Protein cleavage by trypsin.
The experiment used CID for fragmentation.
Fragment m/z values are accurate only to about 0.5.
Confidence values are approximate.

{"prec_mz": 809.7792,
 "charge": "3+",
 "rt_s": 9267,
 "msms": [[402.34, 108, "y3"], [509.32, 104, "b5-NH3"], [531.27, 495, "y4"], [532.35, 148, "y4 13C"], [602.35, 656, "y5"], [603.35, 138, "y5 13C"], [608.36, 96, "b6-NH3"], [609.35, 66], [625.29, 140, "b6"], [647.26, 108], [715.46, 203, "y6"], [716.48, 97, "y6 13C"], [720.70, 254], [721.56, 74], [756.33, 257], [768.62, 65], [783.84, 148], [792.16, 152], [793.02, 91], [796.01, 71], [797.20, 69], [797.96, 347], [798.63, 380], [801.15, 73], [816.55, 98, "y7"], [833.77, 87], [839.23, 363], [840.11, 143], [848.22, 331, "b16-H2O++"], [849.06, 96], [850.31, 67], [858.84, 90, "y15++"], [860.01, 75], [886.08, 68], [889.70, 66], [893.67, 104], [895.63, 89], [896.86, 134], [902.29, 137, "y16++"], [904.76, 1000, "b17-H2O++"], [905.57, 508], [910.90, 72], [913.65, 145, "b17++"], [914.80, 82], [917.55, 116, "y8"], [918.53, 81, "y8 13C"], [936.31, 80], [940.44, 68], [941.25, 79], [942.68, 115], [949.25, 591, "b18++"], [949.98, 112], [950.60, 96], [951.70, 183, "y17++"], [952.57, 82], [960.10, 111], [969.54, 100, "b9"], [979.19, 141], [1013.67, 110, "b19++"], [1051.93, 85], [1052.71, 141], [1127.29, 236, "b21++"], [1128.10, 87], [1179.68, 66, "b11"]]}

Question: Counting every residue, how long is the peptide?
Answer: A total of 22 residues.

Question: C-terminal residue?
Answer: Arginine, written R.

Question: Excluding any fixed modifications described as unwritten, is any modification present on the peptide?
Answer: Nope.

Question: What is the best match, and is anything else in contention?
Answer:
1. QQIGVVSQEPILFATTIAENIR 99%

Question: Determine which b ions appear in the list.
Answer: b6, b9, b11, b17, b18, b19 and b21.

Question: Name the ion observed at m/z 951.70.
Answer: The ion y17++ accounts for m/z 951.70: the last 17 residues (VSQEPILFATTIAENIR), charge 2+.

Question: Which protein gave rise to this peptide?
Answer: Multidrug resistance protein 1 (A0A8W8MIK6), residues 551 to 572; the same sequence is also encoded elsewhere (other genes: 1).

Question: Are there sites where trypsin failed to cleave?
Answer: No.